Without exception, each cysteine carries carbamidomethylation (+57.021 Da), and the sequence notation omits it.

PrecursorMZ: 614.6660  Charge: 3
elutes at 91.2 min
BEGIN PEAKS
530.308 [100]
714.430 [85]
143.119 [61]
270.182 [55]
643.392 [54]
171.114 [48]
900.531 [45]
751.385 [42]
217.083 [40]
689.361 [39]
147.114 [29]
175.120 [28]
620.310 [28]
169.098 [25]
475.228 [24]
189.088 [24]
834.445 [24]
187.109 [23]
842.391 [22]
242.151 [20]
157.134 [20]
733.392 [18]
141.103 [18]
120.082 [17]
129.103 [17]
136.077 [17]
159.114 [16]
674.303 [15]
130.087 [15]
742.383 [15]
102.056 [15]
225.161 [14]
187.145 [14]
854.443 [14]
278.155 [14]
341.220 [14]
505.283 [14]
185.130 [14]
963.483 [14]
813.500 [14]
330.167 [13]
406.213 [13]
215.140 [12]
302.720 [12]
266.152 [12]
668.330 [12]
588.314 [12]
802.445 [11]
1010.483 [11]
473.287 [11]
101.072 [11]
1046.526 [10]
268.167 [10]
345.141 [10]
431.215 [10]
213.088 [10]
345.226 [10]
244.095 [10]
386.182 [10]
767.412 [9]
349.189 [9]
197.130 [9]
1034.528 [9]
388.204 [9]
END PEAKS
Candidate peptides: {"GLVAPPATTAETLDVQMK": "99%"}
Chemical formula: C80H136N20O27S
Mass error: +8.5 ppm
Protein's organism: Homo sapiens
Residues the ladder does not order: G1-L2, P5-T9
Matched peaks: 101.07 [imm Q], 102.06 [imm E], 129.10 [y1-H2O], 130.09 [y1-NH3], 143.12 [a2], 147.11 [y1], 171.11 [b2], 266.15 [internal-APP], 268.17 [internal-VAP], 270.18 [b3], 278.16 [y2], 330.17 [internal-TLD], 341.22 [b4], 388.20 [y3-H2O], 406.21 [y3], 505.28 [y4], 620.31 [y5], 733.39 [y6], 742.38 [y14-H2O(2+)], 751.39 [y14(2+)], 834.45 [y7], 963.48 [y8], 1034.53 [y9]

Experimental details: Sample source (organism): Homo sapiens. Sample conditions: material: saliva; clinical group: healthy; fraction: 4. The fragmentation method was HCD.